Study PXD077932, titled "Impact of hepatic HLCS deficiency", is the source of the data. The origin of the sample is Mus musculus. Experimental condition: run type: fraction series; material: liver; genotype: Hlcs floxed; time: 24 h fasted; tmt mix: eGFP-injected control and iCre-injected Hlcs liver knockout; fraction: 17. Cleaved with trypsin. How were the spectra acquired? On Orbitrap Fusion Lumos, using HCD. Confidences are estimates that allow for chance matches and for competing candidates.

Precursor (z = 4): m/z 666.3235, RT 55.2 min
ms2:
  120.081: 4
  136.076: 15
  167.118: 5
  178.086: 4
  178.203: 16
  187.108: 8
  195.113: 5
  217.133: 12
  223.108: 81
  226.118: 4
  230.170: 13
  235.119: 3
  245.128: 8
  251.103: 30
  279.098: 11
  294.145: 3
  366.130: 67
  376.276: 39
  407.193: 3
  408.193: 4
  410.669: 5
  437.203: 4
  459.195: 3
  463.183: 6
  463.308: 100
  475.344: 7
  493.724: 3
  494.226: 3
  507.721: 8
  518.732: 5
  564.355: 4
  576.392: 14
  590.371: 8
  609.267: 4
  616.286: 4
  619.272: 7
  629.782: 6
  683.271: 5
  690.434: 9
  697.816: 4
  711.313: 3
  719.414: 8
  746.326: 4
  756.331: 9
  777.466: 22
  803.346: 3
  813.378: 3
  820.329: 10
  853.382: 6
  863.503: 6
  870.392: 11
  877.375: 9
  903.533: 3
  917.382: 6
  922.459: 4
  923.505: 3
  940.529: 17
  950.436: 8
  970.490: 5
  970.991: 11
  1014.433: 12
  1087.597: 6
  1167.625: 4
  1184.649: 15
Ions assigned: 376.276 (y1) | 463.308 (y2) | 576.392 (y3) | 690.434 (y4) | 777.466 (y5) | 940.529 (y6) | 1087.597 (y7) | 1184.649 (y8) | 251.103 (b2) | 366.130 (b3) | 923.505 (y6-NH3) | 1167.625 (y8-NH3) | 223.108 (a2) | 167.118 (int(PP-CO)) | 195.113 (int(PP)) | 217.133 (int(PF-CO)) | 235.119 (int(HP)) | 245.128 (int(PF)) | 279.098 (int(YD)) | 408.193 (int(PFY)) | 609.267 (int(PFYSN)) | 683.271 (int(PPM(ox)EPD)) | 120.081 (immonium F) | 136.076 (immonium Y) | 230.170 (tag ion)
Assignment: SYDVPPPPM(ox)EPDHPFYSNISK(tmt), 80%